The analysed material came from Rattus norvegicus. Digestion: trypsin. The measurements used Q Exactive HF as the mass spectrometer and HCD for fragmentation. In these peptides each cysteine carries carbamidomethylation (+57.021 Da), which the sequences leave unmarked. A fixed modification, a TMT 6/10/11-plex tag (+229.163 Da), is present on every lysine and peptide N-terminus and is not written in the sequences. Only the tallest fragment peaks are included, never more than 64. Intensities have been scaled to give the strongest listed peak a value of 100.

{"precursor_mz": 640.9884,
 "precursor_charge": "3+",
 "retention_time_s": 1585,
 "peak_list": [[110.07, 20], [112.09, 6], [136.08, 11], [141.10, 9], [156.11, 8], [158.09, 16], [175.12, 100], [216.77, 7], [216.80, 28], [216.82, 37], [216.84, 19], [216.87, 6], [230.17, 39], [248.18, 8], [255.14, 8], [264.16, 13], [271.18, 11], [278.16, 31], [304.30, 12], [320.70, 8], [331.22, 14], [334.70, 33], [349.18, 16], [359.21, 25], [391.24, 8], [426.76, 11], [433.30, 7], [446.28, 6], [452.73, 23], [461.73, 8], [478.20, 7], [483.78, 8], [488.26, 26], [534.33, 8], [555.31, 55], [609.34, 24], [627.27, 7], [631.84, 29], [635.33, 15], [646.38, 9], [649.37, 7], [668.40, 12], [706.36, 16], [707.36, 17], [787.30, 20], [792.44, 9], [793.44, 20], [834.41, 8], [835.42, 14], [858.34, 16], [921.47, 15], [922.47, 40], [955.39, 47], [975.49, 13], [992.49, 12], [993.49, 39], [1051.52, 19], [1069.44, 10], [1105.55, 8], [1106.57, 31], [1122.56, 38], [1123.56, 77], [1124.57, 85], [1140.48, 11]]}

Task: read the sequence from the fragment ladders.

The precursor ion (m/z 640.9884, charge 3+) has a neutral mass of 1919.943 Da.

y series (read from the C-terminus; start 19.018, water plus a proton):
y1 175.12: +156.10 = R
y3 349.18: +174.06 = possibly S + S
y5 627.27: +278.09 = a mass that would fit D + Y, or F + M, or M + M(+15.99)
y6 787.30: +160.03 = C(+57.02)
y7 858.34: +71.04 = A
y8 955.39: +97.05 = P
y9 1069.44: +114.05 = N
y10 1140.48: +71.04 = A
Difference between MH+ and the last y ion: 780.47 = an open gap

b-ion series, N-terminus onward, starting at 1.007 (a proton):
b1 331.22: +330.21 = T with the terminal +229.16
b3 555.31: +224.09 = a mass that would fit H + S
b4 668.40: +113.09 = L/I

Across the two ladders, b 668.40 to the complement of y 1140.48: 113.08 = L/I

The steps fix T<224.09>LLANPAC<278.09><174.06>R, where a mass stands for residues that they leave open. Leu and Ile weigh the same, so both are written L.

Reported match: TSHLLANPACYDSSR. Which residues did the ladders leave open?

224.09 Da is SH, whose residues add up to 224.091.
278.09 Da is YD, whose residues add up to 278.090.
174.06 Da is SS, whose residues add up to 174.064.
Total: 1919.936 Da calculated, 1919.943 Da from the precursor.

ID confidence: 99%
Annotated peaks: {"y1": 175.12, "b3": 555.31, "y8": 955.39, "whole tag": 230.17, "b4++": 334.70, "b3++": 278.16, "y6": 787.30, "immonium H": 110.07, "y7": 858.34, "y3": 349.18, "y1-NH3": 158.09, "b1": 331.22, "b4": 668.40, "immonium Y": 136.08, "b6++": 426.76, "y10": 1140.48, "y9": 1069.44, "b7++": 483.78, "b5++": 391.24, "y8++": 478.20, "y5": 627.27, "immonium R-NH3": 112.09}